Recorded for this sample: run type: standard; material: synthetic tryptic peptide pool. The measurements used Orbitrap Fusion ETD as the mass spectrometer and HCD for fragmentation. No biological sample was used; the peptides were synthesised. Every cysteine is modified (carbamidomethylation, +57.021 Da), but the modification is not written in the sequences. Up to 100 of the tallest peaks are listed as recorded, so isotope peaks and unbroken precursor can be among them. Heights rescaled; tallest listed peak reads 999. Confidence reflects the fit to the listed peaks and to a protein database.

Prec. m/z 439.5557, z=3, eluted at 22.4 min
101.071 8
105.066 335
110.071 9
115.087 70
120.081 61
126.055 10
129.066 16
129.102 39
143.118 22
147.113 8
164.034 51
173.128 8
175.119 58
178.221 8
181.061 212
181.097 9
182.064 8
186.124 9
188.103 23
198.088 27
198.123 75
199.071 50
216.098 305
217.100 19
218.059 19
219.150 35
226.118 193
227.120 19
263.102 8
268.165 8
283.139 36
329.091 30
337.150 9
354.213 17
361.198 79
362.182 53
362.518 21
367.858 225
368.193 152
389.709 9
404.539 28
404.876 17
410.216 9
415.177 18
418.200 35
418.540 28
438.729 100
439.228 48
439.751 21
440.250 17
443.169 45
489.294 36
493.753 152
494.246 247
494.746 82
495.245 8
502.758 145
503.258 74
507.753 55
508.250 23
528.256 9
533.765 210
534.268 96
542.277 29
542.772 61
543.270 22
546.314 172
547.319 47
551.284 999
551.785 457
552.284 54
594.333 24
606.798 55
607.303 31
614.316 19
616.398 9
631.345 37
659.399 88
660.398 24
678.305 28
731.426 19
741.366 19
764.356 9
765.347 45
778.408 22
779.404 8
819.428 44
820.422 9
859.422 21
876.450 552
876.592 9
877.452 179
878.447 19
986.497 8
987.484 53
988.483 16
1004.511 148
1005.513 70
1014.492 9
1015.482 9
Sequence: SQPQGCLGKWR (very high, 99%)
Modifications: only the fixed ones
Formula: C56H89N19O16S
Monoisotopic mass: 1315.6455 Da
Intensity explained: 70%
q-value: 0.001
Fragment annotation:
101.07,imm. Q
175.12,y1
186.12,int GK
188.10,a2
198.09,b2-H2O
198.12,int QP-CO
199.07,b2-NH3
216.10,b2
217.10,b2 13C
218.06,int GC
226.12,int QP
227.12,int QP 13C
283.14,int PQG
361.20,y2
367.86,y9+++
368.19,y9+++ 13C
410.22,y6++
443.17,int PQGC
489.29,y3
494.25,y8-NH3++
494.75,y8-NH3++ 13C
495.25,y8-NH3++ 13C2
502.76,y8++
503.26,y8++ 13C
542.77,y9-NH3++
543.27,y9-NH3++ 13C
546.31,y4
547.32,y4 13C
551.28,y9++
551.79,y9++ 13C
552.28,y9++ 13C2
606.80,y10-NH3++
607.30,y10-NH3++ 13C
659.40,y5
660.40,y5 13C
819.43,y6
820.42,y6 13C
859.42,y7-NH3
876.45,y7
877.45,y7 13C
878.45,y7 13C2
987.48,y8-NH3
988.48,y8-NH3 13C
1004.51,y8
1005.51,y8 13C